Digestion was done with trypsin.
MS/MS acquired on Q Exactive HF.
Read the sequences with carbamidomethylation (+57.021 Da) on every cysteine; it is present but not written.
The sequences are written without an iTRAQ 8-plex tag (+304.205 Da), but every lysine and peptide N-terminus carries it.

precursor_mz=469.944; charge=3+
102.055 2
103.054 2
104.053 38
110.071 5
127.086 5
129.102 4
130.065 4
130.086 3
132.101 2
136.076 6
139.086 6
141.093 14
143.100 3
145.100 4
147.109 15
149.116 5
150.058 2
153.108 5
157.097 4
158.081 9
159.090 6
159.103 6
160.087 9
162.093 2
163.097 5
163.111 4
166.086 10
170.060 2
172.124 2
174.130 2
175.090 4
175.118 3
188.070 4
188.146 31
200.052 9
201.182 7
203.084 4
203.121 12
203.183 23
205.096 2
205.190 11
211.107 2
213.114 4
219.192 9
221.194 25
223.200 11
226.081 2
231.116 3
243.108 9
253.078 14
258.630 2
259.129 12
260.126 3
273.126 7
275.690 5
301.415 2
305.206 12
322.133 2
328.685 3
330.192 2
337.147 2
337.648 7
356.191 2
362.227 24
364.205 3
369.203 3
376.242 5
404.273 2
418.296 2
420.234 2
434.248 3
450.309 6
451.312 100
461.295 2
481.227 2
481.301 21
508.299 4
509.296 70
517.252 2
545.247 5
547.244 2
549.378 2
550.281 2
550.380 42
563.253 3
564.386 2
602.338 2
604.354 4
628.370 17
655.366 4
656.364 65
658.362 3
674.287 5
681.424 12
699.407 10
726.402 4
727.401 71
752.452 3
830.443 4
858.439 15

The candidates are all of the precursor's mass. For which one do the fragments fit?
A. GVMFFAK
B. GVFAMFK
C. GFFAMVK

(C)
Matched b and y ions per candidate: 2 for A, 2 for B and 8 for C.

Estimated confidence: 0.95
Ion assignments: [(451.312, "y1"), (550.380, "y2"), (275.690, "y2 2+"), (681.424, "y3"), (752.452, "y4"), (362.227, "b1"), (509.296, "b2"), (656.364, "b3"), (727.401, "b4"), (858.439, "b5"), (481.301, "a2"), (628.370, "a3"), (699.407, "a4"), (830.443, "a5"), (175.090, "int(AM-CO)"), (203.084, "int(AM)"), (104.053, "imm M")]